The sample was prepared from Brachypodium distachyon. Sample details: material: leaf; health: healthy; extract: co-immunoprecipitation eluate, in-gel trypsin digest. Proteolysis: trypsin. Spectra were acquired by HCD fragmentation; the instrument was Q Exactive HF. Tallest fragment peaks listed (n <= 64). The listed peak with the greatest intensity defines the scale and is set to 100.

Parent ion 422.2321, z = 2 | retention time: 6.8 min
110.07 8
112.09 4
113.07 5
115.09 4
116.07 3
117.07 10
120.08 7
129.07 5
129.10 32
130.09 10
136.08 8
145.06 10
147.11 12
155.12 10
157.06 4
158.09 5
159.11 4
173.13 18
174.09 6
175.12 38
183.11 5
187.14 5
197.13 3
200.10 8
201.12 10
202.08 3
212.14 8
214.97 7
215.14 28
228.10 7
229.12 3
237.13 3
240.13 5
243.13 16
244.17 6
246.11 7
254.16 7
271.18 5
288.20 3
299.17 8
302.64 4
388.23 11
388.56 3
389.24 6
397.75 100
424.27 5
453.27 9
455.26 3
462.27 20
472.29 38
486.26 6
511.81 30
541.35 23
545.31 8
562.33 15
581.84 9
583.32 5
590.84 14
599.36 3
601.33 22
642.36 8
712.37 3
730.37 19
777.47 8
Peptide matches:
1. IEEPTVR 99%
Calculated mass: 842.4498 Da
Error: -0.2 ppm
Backbone bonds with an ion: 4 of 6
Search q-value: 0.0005
Observed mass: 842.450 Da
Assignments: 175.12 -> y_1 +R | 472.29 -> y_4 +PTV | 601.33 -> y_5 +E | 730.37 -> y_6 +E | 243.13 -> b_2 +IE | 158.09 -> y_1-NH3 | 455.26 -> y_4-NH3 | 583.32 -> y_5-H2O | 712.37 -> y_6-H2O | 215.14 -> a_2 | 112.09 -> R-NH3 immonium